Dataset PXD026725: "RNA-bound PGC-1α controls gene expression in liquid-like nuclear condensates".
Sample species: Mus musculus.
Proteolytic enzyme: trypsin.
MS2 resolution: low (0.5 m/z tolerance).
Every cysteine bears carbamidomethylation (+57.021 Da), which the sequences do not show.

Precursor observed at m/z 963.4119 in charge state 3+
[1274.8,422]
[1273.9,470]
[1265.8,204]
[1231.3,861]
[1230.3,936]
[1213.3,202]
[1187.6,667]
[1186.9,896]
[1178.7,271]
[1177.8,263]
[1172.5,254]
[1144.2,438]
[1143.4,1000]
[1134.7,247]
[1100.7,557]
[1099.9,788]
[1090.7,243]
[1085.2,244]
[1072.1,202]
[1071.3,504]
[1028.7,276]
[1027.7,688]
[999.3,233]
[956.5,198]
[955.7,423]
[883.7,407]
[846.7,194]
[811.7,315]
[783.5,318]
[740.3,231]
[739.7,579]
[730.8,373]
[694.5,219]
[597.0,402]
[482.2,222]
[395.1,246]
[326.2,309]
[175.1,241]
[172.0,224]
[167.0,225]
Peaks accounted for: 175.1 = y1 +R, 597.0 = y13^2+, 739.7 = y16^2+ +PST, 811.7 = y18^2+ +GS, 883.7 = y20^2+ +GS, 955.7 = y22^2+ +GS, 999.3 = y23^2+ +S, 1027.7 = y24^2+ +G, 1071.3 = y25^2+ +S, 1099.9 = y26^2+ +G, 1143.4 = y27^2+ +S, 1186.9 = y28^2+ +S, 1230.3 = y29^2+ +S, 1273.9 = y30^2+ +S, 172.0 = b3 +GGG, 1090.7 = y26-H2O^2+, 1177.8 = y28-H2O^2+ or y28-NH3^2+
First choice: GGGGNSSSSGSGSGSGSGSPSTGSSGSSSSPGARR, highly likely, 90%
Molecular formula: C105H174N42O54
Backbone bonds with an ion: 15 of 34
Order not shown by the fragments: G4-N5, G14-S15, G16-S17, G18-S19, P20-T22, G23-R34